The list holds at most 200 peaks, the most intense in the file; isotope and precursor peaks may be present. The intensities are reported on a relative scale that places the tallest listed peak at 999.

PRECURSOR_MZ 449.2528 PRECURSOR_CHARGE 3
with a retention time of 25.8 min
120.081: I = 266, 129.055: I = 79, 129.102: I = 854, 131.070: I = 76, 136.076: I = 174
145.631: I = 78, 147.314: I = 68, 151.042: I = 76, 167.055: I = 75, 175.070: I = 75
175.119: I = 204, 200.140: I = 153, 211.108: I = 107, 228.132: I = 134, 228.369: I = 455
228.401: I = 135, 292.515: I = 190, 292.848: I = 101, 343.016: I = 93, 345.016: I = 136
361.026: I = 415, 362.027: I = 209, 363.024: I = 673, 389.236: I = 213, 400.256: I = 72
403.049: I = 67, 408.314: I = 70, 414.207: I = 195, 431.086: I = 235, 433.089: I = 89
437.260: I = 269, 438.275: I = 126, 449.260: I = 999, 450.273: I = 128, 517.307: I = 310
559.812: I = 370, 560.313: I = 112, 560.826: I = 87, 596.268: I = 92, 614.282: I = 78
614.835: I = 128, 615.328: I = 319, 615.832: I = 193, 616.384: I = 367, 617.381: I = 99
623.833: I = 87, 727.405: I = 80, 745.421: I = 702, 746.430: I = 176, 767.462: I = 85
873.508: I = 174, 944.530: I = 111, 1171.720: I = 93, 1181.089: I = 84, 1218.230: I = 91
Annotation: y1 +R 175.12 | y4 +TQL 517.31 | y5 +V 616.38 | y6 +E 745.42 | y7 +K 873.51 | y7^2 437.26 | y10^2 +SSA 559.81 | y11^2 +Q 623.83 | b2 +VQ 228.13 | y6-H2O 727.41 | y11-H2O^2 614.84 | y11-NH3^2 615.33 | b2-NH3 211.11 | a2 200.14 | y10^2 M+1 560.31 | y11-NH3^2 M+1 615.83 | y5 M+1 617.38 | y6 M+1 746.43
Best candidate: VQSSAKEVTQLR
Match confidence: 99%
Could also be: none close
PTMs: none
Elemental formula: C56H100N18O20
Calculated monoisotopic mass: 1344.7361 Da
Precursor error: +0.3 ppm
Bonds covered: 7 of 11
Protein's organism: Homo sapiens
Cleavage: one end was not made by the enzyme
Residues whose order the peaks leave open: S3-A5, T9-L11

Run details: Species listed for the study: Homo sapiens and Mus musculus. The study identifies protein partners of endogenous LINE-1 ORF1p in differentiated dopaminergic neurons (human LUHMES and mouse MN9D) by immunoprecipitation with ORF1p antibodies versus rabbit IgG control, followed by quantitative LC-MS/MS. The sample: material: differentiated dopaminergic neurons. Digestion was done with trypsin. Setup: Orbitrap Exploris 480, HCD.